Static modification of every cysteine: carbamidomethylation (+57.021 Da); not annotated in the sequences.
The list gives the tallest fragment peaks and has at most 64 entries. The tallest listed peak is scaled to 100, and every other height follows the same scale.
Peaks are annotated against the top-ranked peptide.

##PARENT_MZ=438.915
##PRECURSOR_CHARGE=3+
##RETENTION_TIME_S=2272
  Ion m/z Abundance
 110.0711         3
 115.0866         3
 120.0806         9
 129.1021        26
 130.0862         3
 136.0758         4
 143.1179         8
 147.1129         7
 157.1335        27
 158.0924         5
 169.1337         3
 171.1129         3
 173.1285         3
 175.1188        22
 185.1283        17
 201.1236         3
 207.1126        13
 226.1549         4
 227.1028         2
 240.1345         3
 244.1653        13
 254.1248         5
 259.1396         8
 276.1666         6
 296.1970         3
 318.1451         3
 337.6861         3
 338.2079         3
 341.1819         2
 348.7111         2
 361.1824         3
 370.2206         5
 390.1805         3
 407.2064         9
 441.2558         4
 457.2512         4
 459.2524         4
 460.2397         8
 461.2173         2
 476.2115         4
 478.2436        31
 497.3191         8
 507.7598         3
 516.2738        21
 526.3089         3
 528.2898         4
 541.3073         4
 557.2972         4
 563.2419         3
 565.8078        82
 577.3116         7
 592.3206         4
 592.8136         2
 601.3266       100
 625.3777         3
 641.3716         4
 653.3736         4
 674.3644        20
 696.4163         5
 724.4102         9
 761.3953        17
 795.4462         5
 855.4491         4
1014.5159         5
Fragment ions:
175.1188: y1 +R
276.1666: y2 +T
407.2064: y3 +M
478.2436: y4 +A
577.3116: y5 +V
674.3644: y6 +P
337.6861: y6²⁺
761.3953: y7 +S
459.2524: y8²⁺ +R
516.2738: y9²⁺ +N
565.8078: y10²⁺ +V
601.3266: y11²⁺ +A
185.1283: b2 +LA
641.3716: b6
158.0924: y1-NH3
259.1396: y2-NH3
390.1805: y3-NH3
461.2173: y4-NH3
1014.5159: y9-NH3
507.7598: y9-NH3²⁺
557.2972: y10-NH3²⁺
592.3206: y11-H2O²⁺
592.8136: y11-NH3²⁺
157.1335: a2
143.1179: int(AV-CO)
171.1129: int(AV)
370.2206: int(VNR)
441.2558: int(AVNR)
457.2512: int(VNRS)
Hits:
- LAVNRSPVAMTR - 0.99
Molecular formula: C55H99N19O16S; Theoretical neutral mass: 1313.7238 Da; Share of listed intensity explained: 70%; From protein: Laminin subunit alpha-5 (LAMA5, O15230); Protein's organism: Homo sapiens; Measured neutral mass: 1313.723 Da; Order not shown by the fragments: none

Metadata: Material from Homo sapiens was analysed. Experimental condition: clinical group: histologically normal; time: adult; material: gallbladder; extract: basic reversed-phase peptide fractionation; method: basic reversed-phase fractionation, LTQ Orbitrap Elite; fraction: 07. Digest: trypsin. The peptide ions were fragmented by HCD.